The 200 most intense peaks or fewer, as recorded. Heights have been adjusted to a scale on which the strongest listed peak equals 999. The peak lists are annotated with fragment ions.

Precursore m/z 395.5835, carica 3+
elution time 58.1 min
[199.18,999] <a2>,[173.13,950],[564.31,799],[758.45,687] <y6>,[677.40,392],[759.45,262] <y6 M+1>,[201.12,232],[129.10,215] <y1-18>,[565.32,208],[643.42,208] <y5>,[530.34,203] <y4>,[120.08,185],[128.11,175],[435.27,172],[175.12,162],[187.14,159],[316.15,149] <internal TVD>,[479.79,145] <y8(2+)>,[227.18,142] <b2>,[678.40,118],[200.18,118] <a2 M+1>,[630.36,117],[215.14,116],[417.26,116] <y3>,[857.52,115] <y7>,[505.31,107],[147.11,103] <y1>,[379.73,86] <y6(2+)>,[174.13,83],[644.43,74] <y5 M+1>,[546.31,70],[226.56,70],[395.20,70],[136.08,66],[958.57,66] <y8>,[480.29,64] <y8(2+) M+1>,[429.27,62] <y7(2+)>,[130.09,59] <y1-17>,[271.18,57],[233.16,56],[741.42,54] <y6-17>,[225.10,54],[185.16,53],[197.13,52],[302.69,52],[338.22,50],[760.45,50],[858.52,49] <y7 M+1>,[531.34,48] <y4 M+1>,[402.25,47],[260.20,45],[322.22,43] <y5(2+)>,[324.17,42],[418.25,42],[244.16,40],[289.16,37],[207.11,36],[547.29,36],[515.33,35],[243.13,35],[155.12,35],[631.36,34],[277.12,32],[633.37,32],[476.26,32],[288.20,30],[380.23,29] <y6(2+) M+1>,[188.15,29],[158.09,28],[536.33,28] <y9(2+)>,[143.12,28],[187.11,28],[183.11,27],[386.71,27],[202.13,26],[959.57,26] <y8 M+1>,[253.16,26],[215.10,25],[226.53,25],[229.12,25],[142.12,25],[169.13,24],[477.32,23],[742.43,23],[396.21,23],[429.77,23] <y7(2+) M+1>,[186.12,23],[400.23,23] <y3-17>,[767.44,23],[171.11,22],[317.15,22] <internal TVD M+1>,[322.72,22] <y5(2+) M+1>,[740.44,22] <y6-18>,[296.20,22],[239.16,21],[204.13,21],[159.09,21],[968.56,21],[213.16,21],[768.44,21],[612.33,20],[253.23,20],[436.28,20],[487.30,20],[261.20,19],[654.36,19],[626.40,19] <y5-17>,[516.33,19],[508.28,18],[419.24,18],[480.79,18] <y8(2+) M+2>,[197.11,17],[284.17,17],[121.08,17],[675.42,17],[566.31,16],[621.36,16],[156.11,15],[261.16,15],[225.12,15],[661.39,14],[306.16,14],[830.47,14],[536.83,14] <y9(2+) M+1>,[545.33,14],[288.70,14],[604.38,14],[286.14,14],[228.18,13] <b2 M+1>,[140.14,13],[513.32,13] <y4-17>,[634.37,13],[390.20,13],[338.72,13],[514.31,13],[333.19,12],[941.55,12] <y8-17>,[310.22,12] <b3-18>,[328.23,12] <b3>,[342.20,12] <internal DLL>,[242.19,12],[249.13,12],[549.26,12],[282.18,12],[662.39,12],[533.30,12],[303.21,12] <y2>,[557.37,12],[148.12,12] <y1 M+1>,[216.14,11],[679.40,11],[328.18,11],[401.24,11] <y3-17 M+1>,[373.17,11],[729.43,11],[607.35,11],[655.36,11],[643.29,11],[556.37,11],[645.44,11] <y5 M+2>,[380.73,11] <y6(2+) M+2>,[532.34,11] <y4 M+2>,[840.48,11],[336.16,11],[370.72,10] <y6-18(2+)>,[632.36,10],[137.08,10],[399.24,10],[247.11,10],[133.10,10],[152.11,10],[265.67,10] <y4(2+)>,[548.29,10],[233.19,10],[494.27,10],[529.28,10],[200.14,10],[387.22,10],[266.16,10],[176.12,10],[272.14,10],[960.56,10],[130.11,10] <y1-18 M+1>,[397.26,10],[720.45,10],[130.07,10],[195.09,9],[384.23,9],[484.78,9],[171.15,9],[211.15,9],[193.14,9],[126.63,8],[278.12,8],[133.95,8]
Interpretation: LITVDLLNRK - near certain, 99%
Mods: none
Molecular formula: C53H97N15O15
Monoisotopic mass: 1183.7289 Da
Explained intensity: 40%
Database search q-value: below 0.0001
Organism: Fervidobacterium pennivorans
Neutral mass: 1183.729 Da

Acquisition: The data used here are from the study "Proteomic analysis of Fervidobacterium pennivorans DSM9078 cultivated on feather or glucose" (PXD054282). The sample comes from Fervidobacterium pennivorans DSM 9078. Experimental condition: strain: DSM 9078; genome: CP003260. Protein digestion was performed with trypsin. What were the spectra measured on? Orbitrap Exploris 480.